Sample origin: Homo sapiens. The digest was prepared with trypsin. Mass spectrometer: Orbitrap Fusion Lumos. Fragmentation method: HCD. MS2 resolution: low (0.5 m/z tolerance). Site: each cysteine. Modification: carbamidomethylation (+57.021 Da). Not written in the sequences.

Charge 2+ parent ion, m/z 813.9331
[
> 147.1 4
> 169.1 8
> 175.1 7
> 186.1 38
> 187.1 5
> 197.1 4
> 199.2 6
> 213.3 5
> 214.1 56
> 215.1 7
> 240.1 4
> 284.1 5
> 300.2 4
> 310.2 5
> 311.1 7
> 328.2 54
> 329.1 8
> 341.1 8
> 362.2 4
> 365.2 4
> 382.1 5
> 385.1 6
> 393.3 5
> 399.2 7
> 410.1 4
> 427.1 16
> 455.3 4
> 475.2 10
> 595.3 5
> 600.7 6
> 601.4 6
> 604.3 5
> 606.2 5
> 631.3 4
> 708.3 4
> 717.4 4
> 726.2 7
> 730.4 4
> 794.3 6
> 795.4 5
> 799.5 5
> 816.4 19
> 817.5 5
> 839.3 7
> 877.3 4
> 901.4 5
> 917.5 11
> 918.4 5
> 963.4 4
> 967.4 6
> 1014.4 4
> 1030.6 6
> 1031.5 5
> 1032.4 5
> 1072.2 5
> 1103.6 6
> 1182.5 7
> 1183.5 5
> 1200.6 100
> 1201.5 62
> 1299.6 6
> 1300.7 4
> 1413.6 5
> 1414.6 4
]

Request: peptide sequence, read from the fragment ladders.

For precursor m/z 813.9331 and charge 2+: neutral mass 1625.852 Da.

y ladder from the C-terminus, baseline water + proton = 19.018:
y1 147.1: +128.1 = K/Q
y3 362.2: +215.1 = maybe K/Q + S, or N + T; order not shown
y4 475.2: +113.0 = L/I
y5 606.2: +131.0 = M
y7 816.4: +210.2 = maybe L/I + P; order not shown
y8 917.5: +101.1 = T
y9 1032.4: +114.9 = D
y10 1103.6: +71.2 = A
y11 1200.6: +97.0 = P
y12 1299.6: +99.0 = V
y13 1413.6: +114.0 = N
From the last y ion to the whole peptide (MH+): 213.3 = maybe G + R, or N + V; order not shown

The b-ion series, read from the N-terminus, with a start of 1.007 (one proton):
b2 214.1: +213.1 = maybe G + R, or N + V; order not shown
b3 328.2: +114.1 = N
b4 427.1: +98.9 = V
b6 595.3: +168.2 = maybe A + P; order not shown

So far the sequence reads <213.1>NVPADT<210.2>ML<215.1>(K/Q), with masses in place of the unread parts. Any L could be I.

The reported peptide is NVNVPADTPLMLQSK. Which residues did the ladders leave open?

- NV: calculated 213.111, observed 213.1
- PL: calculated 210.137, observed 210.2
- QS: calculated 215.091, observed 215.1
Its calculated mass is 1625.845 Da, and the precursor gives 1625.852.

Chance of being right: 99%
Ion assignments:
- y1, 147.1
- a2, 186.1
- b2-NH3, 197.1
- b2, 214.1
- a3, 300.2
- b3-H2O, 310.2
- b3-NH3, 311.1
- b3, 328.2
- y3, 362.2
- a4, 399.2
- b4-NH3, 410.1
- b4, 427.1
- y4, 475.2
- b6, 595.3
- y5, 606.2
- b8-NH3, 794.3
- y7, 816.4
- y7 M+1, 817.5
- y8, 917.5
- y8 M+1, 918.4
- y9, 1032.4
- y10, 1103.6
- y11-H2O, 1182.5
- y11, 1200.6
- y11 M+1, 1201.5
- y12, 1299.6
- y12 M+1, 1300.7
- y13, 1413.6
- y13 M+1, 1414.6